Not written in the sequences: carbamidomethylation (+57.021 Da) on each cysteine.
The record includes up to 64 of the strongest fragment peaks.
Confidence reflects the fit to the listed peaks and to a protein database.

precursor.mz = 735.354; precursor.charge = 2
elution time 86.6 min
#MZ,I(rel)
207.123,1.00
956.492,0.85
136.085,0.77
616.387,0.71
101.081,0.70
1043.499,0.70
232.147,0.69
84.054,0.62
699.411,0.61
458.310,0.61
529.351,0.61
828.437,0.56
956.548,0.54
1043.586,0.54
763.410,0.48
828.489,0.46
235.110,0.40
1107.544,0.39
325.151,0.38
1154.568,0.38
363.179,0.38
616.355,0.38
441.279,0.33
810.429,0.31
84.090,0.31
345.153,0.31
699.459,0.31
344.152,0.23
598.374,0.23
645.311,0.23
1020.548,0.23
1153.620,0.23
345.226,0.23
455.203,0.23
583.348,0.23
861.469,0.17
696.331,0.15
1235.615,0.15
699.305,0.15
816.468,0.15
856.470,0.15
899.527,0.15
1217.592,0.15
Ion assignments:
345.226  y3 +LGR
458.310  y4 +L
529.351  y5 +A
616.387  y6 +S
763.410  y7 +M[Oxidation]
1107.544  y11
1235.615  y12 +Q
235.110  b2 +YA
441.279  y4-NH3
598.374  y6-H2O
1217.592  y12-H2O
645.311  y13-NH3++
345.153  b3-H2O
Best candidate: YAQSGAEM[Oxidation]SALLGR [firm]
Mods: oxidation on M8; Calculated mass: 1468.6980 Da; Explained intensity: 28%; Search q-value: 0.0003; Precursor neutral mass: 1468.693 Da; Residues whose order the peaks leave open: Y1-A2, S4-E7, L12-R14

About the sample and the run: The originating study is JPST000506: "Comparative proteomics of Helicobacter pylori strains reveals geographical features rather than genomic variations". The proteins underwent trypsin digestion.